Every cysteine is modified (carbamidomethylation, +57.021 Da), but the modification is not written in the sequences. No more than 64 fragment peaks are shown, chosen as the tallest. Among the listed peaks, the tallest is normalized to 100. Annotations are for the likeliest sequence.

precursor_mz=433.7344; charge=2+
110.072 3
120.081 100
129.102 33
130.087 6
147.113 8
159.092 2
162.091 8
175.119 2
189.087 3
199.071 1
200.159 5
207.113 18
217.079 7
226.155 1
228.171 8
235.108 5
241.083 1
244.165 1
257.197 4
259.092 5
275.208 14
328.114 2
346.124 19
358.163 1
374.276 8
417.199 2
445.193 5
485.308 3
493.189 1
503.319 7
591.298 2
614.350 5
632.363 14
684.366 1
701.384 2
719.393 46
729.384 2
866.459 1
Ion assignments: 120.081 imm. F | 129.102 y(1)-H2O | 130.087 y(1)-NH3 | 147.113 y(1) | 207.113 a(2) | 228.171 int. VK | 235.108 b(2) | 241.083 int. EE-H2O | 257.197 y(2)-H2O | 259.092 int. EE | 275.208 y(2) | 328.114 int. SEE-H2O | 346.124 int. SEE | 358.163 int. EEV | 374.276 y(3) | 445.193 int. SEEV | 485.308 y(4)-H2O | 493.189 b(4) | 503.319 y(4) | 614.350 y(5)-H2O | 632.363 y(5) | 701.384 y(6)-H2O | 719.393 y(6) | 866.459 precursor
Peptide matches: {"FSEEVKK": 0.99}
PTMs: none | Monoisotopic mass: 865.4545 Da | Mass error: -0.3 ppm | Backbone bonds with an ion: 6 of 6 | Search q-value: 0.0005

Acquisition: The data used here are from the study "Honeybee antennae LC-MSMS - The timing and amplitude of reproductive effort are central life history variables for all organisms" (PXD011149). The sample was sourced from Apis mellifera. The protease here was trypsin. The experiment used Q Exactive as its mass spectrometer.